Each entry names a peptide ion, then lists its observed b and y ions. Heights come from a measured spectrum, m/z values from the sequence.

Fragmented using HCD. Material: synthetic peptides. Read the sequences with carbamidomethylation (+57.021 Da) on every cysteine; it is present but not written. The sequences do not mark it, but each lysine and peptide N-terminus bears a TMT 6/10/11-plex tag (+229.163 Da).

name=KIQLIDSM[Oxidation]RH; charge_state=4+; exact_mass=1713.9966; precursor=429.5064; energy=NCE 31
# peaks
156.077 0.08 y1, 273.626 0.08 y4++, 294.218 0.04 b1++, 312.178 0.02 y2, 331.140 0.02 y5++, 350.760 0.24 b2++,
414.789 1.00 b3++, 459.213 0.02 y3, 471.331 0.64 b4++, 520.650 0.02 b9+++, 527.873 0.04 b5++, 546.245 0.06 y4,
585.387 0.14 b6++, 628.903 0.01 b7++, 661.272 0.14 y5, 774.356 0.02 y6

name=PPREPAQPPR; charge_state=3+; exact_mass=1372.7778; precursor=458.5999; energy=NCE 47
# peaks
175.119 1.00 y1, 185.116 0.02 y3++, 272.172 0.32 y2, 290.692 0.47 b3++, 327.223 0.20 b1, 333.190 0.05 y6++,
355.213 0.45 b4++, 369.224 0.85 y3, 403.740 0.27 b5++, 439.258 0.51 b6++, 497.283 0.19 y4, 503.288 0.36 b7++,
524.288 0.19 y9++, 568.320 0.34 y5, 665.373 0.94 y6, 794.416 0.19 y7, 877.509 0.06 b6, 1005.568 0.05 b7

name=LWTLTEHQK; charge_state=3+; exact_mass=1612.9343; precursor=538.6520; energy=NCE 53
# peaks
321.200 0.04 y3++, 343.254 1.00 b1, 376.276 0.50 y1, 504.334 0.35 y2, 529.334 0.53 b2, 630.381 0.52 b3,
641.393 0.06 y3, 743.465 0.09 b4, 844.513 0.03 b5